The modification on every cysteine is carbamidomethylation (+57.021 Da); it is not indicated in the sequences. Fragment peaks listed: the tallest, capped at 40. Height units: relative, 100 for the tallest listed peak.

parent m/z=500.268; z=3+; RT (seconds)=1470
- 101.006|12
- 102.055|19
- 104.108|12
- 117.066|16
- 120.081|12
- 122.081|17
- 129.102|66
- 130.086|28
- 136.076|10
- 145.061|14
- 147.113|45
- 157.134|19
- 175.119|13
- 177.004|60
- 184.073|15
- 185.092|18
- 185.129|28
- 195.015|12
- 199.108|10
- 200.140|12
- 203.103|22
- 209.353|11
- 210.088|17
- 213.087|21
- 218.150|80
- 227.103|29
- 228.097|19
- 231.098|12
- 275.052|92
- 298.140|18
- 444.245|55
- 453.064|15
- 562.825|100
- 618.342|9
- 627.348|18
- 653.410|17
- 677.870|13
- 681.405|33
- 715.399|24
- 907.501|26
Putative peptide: GSTEPVRGASIPEAK 99%
Modified residues: none
Chemical formula: C63H107N19O23
Monoisotopic mass: 1497.7787 Da
Observed mass: 1497.782 Da
Stretches of unproven order: G1-S2, P5-G8, A9-I11, P12-E13
Fragment matches: 102.055 immonium E; 117.066 a2; 129.102 y1-H2O; 130.086 y1-NH3; 145.061 b2; 147.113 y1; 200.140 y2-H2O; 218.150 y2; 228.097 b3-H2O; 298.140 internal PEA; 444.245 y4; 562.825 y11²⁺; 618.342 y12-H2O²⁺; 627.348 y12²⁺; 677.870 y13²⁺; 715.399 y7

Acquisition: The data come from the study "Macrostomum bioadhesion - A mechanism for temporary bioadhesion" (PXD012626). The origin of the sample is Macrostomum lignano. Experimental condition: strain: DV1. The protein sample was treated with trypsin for digestion. Measured on Q Exactive (HCD).